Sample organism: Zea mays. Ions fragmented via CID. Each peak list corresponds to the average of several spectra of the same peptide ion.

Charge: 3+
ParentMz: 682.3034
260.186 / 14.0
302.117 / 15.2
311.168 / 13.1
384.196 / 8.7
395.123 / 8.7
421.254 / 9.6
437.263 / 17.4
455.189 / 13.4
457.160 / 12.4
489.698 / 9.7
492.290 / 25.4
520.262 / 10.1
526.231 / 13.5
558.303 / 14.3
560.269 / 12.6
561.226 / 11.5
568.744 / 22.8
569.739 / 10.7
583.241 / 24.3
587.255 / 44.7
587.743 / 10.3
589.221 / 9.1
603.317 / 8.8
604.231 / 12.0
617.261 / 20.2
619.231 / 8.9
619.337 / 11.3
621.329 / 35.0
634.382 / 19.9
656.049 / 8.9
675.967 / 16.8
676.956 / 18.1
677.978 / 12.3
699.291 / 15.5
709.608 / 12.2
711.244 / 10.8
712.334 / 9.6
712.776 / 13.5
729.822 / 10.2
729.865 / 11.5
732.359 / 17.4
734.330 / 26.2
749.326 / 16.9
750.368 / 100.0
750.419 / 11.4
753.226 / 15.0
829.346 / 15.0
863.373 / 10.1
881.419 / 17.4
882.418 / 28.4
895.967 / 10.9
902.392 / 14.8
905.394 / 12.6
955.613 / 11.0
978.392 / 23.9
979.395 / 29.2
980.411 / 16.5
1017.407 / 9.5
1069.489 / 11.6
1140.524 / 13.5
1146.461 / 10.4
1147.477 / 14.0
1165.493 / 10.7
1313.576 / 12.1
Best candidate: DDKDIFEDWMEEAFVR
Match confidence: confident, 99%
PTMs: none; Calculated mass: 2043.8884 Da; Share of listed intensity explained: 46%; Order not shown by the fragments: D1-I5, F14-R16
What each peak is: 311.168 (y5^2) | 421.254 (y3) | 457.160 (b4-17) | 489.698 (b8^2) | 492.290 (y4) | 583.241 (y9-17^2) | 587.255 (b5) | 603.317 (y5-18) | 621.329 (y5) | 712.776 (b11^2) | 729.822 (y11^2) | 732.359 (y6-18) | 734.330 (b6) | 750.368 (y6) | 863.373 (b7) | 881.419 (y7) | 978.392 (b8) | 979.395 (b8 iso1) | 980.411 (b8 iso2) | 1146.461 (b9-18) | 1147.477 (b9-17) | 1165.493 (y9-17)